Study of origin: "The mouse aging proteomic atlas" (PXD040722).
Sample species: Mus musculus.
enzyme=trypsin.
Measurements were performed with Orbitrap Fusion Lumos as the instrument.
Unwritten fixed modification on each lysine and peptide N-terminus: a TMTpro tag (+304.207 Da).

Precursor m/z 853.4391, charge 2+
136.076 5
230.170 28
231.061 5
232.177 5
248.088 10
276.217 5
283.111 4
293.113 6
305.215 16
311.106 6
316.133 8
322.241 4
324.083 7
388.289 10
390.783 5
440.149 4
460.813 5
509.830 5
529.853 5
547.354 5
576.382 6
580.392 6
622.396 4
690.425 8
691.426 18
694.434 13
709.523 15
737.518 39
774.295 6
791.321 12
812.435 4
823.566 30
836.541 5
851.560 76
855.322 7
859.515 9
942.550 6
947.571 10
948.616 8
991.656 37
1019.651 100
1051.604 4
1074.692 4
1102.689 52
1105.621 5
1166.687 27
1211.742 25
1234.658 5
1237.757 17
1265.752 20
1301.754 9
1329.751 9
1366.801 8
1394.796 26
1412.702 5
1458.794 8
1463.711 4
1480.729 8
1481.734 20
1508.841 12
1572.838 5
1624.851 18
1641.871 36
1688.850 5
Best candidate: KNPAM[Oxidation]YEND (confidence 99%)
Mods: oxidation on M5
Molecular formula: C61[13C]14H118N14[15N]4O24S
Calculated mass: 1704.8638 Da
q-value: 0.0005
Precursor neutral mass: 1704.864 Da
Peptide ends: one end was not made by the enzyme
Fragment ions:
248.088  y_2+
855.322  y_7+
737.518  b_1+
851.560  b_2+
948.616  b_3+
1019.651  b_4+
1166.687  b_5+
1329.751  b_6+
1458.794  b_7+
1572.838  b_8+
231.061  y_2-NH3+
791.321  y_7-CH4SO+
1102.689  b_5-CH4SO+
1265.752  b_6-CH4SO+
1394.796  b_7-CH4SO+
1508.841  b_8-CH4SO+
709.523  a_1+
823.566  a_2+
991.656  a_4+
1301.754  a_6+
316.133  int(PAM[Oxidation])
440.149  int(M[Oxidation]YE)
136.076  imm(Y)
305.215  whole tag